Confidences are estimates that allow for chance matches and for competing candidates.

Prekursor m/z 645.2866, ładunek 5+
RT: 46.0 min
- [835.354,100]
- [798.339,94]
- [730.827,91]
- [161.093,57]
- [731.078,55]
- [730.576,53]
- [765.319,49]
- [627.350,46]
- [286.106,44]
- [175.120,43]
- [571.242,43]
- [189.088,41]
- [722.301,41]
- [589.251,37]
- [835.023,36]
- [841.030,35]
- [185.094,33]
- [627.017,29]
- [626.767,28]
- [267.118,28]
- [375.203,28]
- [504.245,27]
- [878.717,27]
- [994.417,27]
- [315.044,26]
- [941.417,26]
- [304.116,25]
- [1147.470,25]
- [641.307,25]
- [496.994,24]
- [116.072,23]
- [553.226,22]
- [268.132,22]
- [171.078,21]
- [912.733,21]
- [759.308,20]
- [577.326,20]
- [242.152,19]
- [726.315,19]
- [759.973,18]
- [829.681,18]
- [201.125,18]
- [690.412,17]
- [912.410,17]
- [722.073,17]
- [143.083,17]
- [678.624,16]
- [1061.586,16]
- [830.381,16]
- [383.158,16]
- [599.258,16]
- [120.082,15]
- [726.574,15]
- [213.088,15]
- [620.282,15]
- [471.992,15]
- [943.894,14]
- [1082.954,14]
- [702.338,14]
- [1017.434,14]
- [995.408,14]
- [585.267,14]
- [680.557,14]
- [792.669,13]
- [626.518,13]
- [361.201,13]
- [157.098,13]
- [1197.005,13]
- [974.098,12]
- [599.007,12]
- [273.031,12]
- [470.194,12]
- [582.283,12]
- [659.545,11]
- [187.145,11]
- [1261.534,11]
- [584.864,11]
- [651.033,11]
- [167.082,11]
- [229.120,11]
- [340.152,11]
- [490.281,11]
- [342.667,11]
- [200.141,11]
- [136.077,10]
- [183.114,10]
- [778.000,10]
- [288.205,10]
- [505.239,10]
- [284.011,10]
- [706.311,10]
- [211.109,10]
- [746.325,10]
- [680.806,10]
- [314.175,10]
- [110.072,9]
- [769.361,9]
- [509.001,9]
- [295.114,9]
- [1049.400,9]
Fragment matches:
| m/z | ion |
|---|---|
| 943.894 | y15++ |
| 1017.434 | y16++ +F |
| 678.624 | y16+++ |
| 1082.954 | y17++ +M |
| 722.301 | y17+++ |
| 1147.470 | y18++ +E |
| 765.319 | y18+++ |
| 1197.005 | y19++ +V |
| 798.339 | y19+++ |
| 841.030 | y20+++ +Q |
| 878.717 | y21+++ +L |
| 912.410 | y22+++ +T |
| 941.417 | y23+++ +S |
| 189.088 | b2 +TS |
| 304.116 | b3 +D |
| 589.251 | b6 +PST |
| 702.338 | b7 +L |
| 830.381 | b8 +Q |
| 171.078 | b2-H2O |
| 286.106 | b3-H2O |
| 383.158 | b4-H2O |
| 470.194 | b5-H2O |
| 571.242 | b6-H2O |
| 161.093 | a2 |
| 120.082 | imm(F) |
Call: TSDPSTLQVEMFC[Carbamidomethyl]QREAERC[Carbamidomethyl]TGASWQ[Deamidated]F
Assignment confidence: 0.55
Other contenders: TSDPSTLQVEMFC[Carbamidomethyl]Q[Deamidated]REAERC[Carbamidomethyl]TGASWQF, 0.35

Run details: Sample source (organism): Homo sapiens. The spectra were recorded with HCD fragmentation.